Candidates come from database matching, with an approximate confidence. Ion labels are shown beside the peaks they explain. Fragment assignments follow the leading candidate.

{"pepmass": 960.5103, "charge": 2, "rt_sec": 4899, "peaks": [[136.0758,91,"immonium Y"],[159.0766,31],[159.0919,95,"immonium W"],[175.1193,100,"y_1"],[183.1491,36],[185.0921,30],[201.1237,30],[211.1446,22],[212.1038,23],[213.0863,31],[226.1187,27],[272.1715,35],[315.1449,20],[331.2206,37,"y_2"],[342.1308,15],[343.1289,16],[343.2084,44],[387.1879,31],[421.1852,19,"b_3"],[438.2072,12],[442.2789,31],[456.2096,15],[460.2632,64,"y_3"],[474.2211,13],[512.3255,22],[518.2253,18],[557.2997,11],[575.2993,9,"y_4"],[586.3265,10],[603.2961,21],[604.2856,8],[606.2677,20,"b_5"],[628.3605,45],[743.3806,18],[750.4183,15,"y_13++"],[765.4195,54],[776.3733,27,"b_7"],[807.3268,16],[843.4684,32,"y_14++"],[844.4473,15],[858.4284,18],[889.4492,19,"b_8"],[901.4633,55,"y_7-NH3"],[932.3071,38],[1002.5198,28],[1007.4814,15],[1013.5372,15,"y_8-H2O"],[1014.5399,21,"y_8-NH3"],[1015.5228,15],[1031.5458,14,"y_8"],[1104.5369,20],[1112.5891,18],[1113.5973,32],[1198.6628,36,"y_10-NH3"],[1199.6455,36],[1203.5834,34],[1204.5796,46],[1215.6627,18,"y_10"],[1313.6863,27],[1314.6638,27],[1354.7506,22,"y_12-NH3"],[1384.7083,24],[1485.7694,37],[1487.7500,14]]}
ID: YAWQGVALLPFVDERR
Confidence in the match: high
Modified residues: none; Molecular formula: C90H134N24O23; Intensity explained: 39%; Bonds covered: 10 of 15; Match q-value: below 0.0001; Source protein: 5'-3' exoribonuclease 2 (Xrn2, Q9DBR1); Location: 642-657; Observed mass: 1919.006 Da; Residues the ladder does not order: Y1-A2, Q4-G5, L9-V12

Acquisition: Organism of origin: Mus musculus. The sample: material: nuclear extract; extract: GFP-trap immunoprecipitate. Cleavage enzyme: trypsin. MS instrument: Q Exactive HF-X | fragmentation: HCD.